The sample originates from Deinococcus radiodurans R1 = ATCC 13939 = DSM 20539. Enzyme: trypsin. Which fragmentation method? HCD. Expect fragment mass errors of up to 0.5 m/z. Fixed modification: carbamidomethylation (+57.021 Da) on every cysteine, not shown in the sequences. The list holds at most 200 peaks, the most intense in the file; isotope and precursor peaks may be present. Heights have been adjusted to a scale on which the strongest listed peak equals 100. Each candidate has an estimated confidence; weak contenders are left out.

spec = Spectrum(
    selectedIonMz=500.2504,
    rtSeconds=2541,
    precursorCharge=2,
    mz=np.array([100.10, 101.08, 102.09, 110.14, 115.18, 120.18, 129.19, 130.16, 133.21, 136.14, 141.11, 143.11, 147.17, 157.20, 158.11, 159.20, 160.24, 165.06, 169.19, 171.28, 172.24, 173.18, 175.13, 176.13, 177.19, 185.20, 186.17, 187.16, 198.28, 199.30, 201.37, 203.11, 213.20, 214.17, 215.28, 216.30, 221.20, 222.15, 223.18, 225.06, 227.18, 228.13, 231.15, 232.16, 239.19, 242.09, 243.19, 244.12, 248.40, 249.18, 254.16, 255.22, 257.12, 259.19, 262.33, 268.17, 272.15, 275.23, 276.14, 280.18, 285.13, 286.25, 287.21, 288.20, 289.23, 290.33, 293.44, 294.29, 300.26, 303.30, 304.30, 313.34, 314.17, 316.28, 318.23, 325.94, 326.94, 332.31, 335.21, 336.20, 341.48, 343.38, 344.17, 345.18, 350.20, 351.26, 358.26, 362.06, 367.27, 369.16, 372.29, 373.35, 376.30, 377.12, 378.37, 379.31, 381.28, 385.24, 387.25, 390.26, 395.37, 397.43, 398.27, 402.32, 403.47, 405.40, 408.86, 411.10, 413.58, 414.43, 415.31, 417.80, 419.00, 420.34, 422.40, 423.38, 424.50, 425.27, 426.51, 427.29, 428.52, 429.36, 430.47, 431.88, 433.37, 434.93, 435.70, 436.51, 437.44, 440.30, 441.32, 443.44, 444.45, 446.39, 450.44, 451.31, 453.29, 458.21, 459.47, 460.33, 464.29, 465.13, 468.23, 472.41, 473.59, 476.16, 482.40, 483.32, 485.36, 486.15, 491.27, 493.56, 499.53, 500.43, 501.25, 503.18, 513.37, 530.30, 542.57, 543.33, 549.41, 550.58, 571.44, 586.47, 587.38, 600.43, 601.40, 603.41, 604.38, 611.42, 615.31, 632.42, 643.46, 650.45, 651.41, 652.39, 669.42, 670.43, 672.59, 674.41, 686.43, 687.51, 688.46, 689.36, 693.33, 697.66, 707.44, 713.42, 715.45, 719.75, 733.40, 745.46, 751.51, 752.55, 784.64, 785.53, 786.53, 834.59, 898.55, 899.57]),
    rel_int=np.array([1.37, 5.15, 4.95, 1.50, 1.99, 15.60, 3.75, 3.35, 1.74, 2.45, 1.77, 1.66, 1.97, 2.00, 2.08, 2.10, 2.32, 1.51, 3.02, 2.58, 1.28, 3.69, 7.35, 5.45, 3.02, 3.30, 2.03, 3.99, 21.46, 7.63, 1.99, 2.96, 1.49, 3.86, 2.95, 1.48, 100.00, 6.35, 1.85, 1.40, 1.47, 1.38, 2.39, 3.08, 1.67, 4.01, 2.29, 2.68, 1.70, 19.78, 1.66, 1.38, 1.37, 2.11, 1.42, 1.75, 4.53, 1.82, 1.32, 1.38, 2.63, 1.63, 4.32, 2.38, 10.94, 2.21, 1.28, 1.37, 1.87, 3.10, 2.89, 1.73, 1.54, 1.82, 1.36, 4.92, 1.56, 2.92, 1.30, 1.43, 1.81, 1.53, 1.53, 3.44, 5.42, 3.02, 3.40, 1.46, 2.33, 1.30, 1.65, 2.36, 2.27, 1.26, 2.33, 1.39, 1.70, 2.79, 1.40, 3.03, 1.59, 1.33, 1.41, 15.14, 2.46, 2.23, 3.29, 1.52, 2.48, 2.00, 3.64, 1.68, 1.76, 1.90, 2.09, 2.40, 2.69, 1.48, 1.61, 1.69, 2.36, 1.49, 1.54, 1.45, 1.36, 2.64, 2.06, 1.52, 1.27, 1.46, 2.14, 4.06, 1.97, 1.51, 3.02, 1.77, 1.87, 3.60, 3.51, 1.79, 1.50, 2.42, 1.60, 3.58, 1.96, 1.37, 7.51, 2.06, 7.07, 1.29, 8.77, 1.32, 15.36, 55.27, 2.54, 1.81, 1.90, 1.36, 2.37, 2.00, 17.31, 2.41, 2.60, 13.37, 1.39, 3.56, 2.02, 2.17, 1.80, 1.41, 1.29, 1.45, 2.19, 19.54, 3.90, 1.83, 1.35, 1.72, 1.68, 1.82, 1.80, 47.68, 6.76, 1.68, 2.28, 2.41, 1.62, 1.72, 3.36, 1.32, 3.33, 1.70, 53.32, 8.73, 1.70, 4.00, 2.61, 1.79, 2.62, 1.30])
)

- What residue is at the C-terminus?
  It is arginine (R).

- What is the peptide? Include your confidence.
  TFTTM(+15.99)LGGR (near certain)

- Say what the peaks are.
  120.18 [imm F]; 158.11 [y1-NH3]; 175.13 [y1]; 214.17 [y2-H2O]; 221.20 [a2]; 231.15 [b2-H2O]; 232.16 [y2]; 249.18 [b2]; 289.23 [y3]; 332.31 [b3-H2O]; 350.20 [b3]; 385.24 [y4-NH3]; 402.32 [y4]; 403.47 [y4 isotope]; 491.27 [p-H2O 2+]; 549.41 [y5]; 550.58 [y5 isotope]; 650.45 [y6]; 651.41 [y6 isotope]; 733.40 [y7-H2O]; 751.51 [y7]; 752.55 [y7 isotope]; 898.55 [y8]; 899.57 [y8 isotope]

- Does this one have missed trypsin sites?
  Count: 0.

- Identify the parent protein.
  Polyribonucleotide nucleotidyltransferase (pnp, Q9RSR1), residues 5 to 13.

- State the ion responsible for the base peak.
  That's a2 at m/z 221.20, in other words the first 2 residues (TF), charge 1+, minus CO.